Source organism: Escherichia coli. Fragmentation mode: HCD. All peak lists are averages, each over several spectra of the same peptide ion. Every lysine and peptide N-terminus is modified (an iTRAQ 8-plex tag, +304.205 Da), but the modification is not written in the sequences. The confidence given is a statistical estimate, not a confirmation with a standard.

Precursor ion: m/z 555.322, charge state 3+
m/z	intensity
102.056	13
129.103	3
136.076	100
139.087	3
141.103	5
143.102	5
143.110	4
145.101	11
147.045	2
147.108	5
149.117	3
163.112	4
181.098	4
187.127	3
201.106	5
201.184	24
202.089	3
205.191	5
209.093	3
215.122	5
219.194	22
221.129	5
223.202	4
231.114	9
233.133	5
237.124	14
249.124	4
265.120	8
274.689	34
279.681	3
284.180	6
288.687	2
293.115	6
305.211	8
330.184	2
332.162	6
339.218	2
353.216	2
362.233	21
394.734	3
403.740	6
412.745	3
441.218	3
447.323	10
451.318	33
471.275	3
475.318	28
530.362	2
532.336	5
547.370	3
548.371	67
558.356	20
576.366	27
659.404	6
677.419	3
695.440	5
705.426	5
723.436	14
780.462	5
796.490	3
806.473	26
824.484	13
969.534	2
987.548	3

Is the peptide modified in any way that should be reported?
None to report.

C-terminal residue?
Lysine, K.

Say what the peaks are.
y1+ +K at 451.318, y2+ +P at 548.371, y2++ at 274.689, y3+ +E at 677.419, b1+ +G at 362.233, b2+ +L at 475.318, b3+ +T at 576.366, b4+ +F at 723.436, b5+ +T at 824.484, b6+ +Y at 987.548, y2-H2O+ at 530.362, y3-H2O+ at 659.404, b3-H2O+ at 558.356, b4-H2O+ at 705.426, b5-H2O+ at 806.473, b6-H2O+ at 969.534, a2+ at 447.323, a4+ at 695.440, a5+ at 796.490, TF-CO internal at 221.129, TF-H2O internal at 231.114, TY-CO internal at 237.124, TF internal at 249.124, TY internal at 265.120, YE internal at 293.115, imm E at 102.056, imm Y at 136.076, whole tag at 305.211

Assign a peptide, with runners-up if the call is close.
GLTFTYEPK
Confidence in the match: 0.99

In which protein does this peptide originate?
Tryptophanase (tnaA, P0A853), residues 451 to 459.

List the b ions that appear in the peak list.
b1, b2, b3, b4, b5 and b6.

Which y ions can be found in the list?
y1, y2 and y3.

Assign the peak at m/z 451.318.
m/z: 451.318 | Ion: y1+ | Description: the last residue (K), charge 1+